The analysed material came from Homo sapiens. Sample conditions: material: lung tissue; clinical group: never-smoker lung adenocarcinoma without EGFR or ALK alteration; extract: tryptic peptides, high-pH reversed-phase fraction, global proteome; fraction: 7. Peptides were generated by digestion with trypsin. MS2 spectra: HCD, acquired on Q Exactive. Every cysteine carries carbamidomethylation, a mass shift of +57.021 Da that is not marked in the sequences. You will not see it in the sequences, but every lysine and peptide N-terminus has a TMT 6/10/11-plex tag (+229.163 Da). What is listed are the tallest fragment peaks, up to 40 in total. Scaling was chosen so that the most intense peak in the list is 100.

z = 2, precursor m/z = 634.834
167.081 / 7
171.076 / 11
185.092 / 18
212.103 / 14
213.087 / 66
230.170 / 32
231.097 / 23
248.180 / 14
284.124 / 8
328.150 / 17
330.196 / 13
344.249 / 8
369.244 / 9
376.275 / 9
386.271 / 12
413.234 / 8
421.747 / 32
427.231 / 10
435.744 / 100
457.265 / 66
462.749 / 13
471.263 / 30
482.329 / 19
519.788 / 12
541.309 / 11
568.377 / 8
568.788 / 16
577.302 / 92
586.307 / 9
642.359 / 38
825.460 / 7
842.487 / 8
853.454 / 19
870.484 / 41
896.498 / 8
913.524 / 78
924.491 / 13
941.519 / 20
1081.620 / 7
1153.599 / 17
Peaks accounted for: 231.097 = y(2)+ +DP, 328.150 = y(3)+ +P, 386.271 = b(1)+ +R, 870.484 = b(5)+, 435.744 = b(5)++, 941.519 = b(6)+ +A, 471.263 = b(6)++, 519.788 = b(7)++ +P, 1153.599 = b(8)+ +D, 577.302 = b(8)++, 213.087 = y(2)-H2O+, 482.329 = b(2)-NH3+, 642.359 = b(3)-NH3+, 853.454 = b(5)-NH3+, 427.231 = b(5)-NH3++, 924.491 = b(6)-NH3+, 462.749 = b(6)-NH3++, 568.788 = b(8)-NH3++, 842.487 = a(5)+, 913.524 = a(6)+, 212.103 = internal PN, 284.124 = internal APD, 230.170 = intact tag
Assignment: RICPNAPDP
Assignment confidence: 0.98
Modifications: only the fixed ones
Molecular formula: C51[13C]4H90N15[15N]O16S
Monoisotopic mass: 1267.6546 Da
Intensity explained: 74%
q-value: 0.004
Organism: Homo sapiens
Observed mass: 1267.653 Da
Residues the ladder does not order: I2-N5